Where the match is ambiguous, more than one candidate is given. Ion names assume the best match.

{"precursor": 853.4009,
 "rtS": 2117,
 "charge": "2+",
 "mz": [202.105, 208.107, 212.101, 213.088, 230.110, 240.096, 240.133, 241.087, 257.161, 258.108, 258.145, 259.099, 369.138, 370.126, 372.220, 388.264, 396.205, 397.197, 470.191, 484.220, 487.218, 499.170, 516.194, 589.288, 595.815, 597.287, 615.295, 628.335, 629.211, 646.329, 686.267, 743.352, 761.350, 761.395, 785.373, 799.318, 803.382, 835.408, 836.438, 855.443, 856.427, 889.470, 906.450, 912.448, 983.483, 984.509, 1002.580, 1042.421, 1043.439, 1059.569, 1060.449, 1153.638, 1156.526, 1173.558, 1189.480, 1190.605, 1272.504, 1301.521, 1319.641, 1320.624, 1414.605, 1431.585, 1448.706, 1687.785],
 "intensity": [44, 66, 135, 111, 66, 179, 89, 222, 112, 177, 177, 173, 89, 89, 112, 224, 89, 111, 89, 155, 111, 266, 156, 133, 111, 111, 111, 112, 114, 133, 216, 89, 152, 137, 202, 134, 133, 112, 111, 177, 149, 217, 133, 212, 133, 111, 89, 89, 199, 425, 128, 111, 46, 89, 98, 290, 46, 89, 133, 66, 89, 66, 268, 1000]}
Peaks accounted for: 230.110 -> a2+; 240.096 -> b2-H2O+; 257.161 -> y2-H2O+; 258.108 -> b2+; 258.145 -> y2-NH3+; 369.138 -> b3-H2O+; 370.126 -> b3-NH3+; 499.170 -> b4-NH3+; 516.194 -> b4+; 595.815 -> y10++; 628.335 -> y5-H2O+; 646.329 -> y5+; 743.352 -> y6-H2O+; 799.318 -> b7-H2O+; 889.470 -> y7+; 1043.439 -> b9-NH3+; 1059.569 -> y9+; 1060.449 -> b9+; 1190.605 -> y10+; 1301.521 -> b11-NH3+; 1319.641 -> y11+; 1414.605 -> b12-NH3+; 1448.706 -> y12+
Candidate peptides:
1) QEEEMGLKDEELQK, 0.90
Molecular formula: C70H116N18O29S; Error: -0.2 ppm; Intensity explained: 39%; Backbone bonds with an ion: 6 of 13; Measured neutral mass: 1704.787 Da; Residues whose order the peaks leave open: Q1-E2, G6-L7, K8-D9, E10-K14

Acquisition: Species of origin: Oncorhynchus mykiss. Sample details: material: posterior intestinal mucosa; treatment: mock exposure (sterile tryptic soya broth); time: 3 days post exposure; extract: FASP tryptic digest. Proteolysis was carried out with trypsin. The instrument was TripleTOF 5600.